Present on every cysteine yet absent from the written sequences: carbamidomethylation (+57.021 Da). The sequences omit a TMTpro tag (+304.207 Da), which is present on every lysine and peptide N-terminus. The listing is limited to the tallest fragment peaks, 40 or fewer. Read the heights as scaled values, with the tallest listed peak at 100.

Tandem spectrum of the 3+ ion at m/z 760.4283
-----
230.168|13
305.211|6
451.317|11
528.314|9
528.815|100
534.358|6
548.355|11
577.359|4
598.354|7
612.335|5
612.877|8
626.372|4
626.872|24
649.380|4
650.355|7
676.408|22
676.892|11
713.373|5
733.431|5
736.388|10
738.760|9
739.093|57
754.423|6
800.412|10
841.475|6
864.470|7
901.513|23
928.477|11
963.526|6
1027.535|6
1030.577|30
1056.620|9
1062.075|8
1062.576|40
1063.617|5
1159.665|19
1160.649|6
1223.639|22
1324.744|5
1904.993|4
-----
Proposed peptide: KFGDPVVQSDM(+15.99)K (prob. 99%)
Mods: oxidation on M11 | Molecular formula: C83[13C]21H170N18[15N]6O29S | Calculated mass: 2278.2813 Da | Mass error: -8.0 ppm | Share of listed intensity explained: 56% | Bonds covered: 7 of 11 | Residues the ladder does not order: K1-D4, P5-V6
Annotation:
-----
230.168|13 = unassigned
305.211|6 = whole tag
451.317|11 = y1
528.314|9 = unassigned
528.815|100 = b4 2+
534.358|6 = unassigned
548.355|11 = unassigned
577.359|4 = unassigned
598.354|7 = y2
612.335|5 = y8 2+
612.877|8 = unassigned
626.372|4 = unassigned
626.872|24 = b6 2+
649.380|4 = y3-CH4SO
650.355|7 = unassigned
676.408|22 = b7 2+
676.892|11 = unassigned
713.373|5 = y3
733.431|5 = unassigned
736.388|10 = unassigned
738.760|9 = unassigned
739.093|57 = p-CH4SO 3+
754.423|6 = p-H2O 3+
800.412|10 = y4
841.475|6 = b10 2+
864.470|7 = y5-CH4SO
901.513|23 = unassigned
928.477|11 = y5
963.526|6 = unassigned
1027.535|6 = y6
1030.577|30 = unassigned
1056.620|9 = b4
1062.075|8 = unassigned
1062.576|40 = unassigned
1063.617|5 = unassigned
1159.665|19 = unassigned
1160.649|6 = unassigned
1223.639|22 = y8
1324.744|5 = unassigned
1904.993|4 = unassigned
-----

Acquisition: The study covers Homo sapiens and Bos taurus. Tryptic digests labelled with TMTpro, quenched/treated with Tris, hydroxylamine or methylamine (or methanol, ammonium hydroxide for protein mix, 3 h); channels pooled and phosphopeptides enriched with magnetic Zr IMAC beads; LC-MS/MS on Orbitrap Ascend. Experimental condition: strain: Expi293; material: cell line tryptic peptides; treatment: Tris quench. The enzyme used for digestion was trypsin. Note that the data were acquired on Orbitrap Ascend with HCD fragmentation.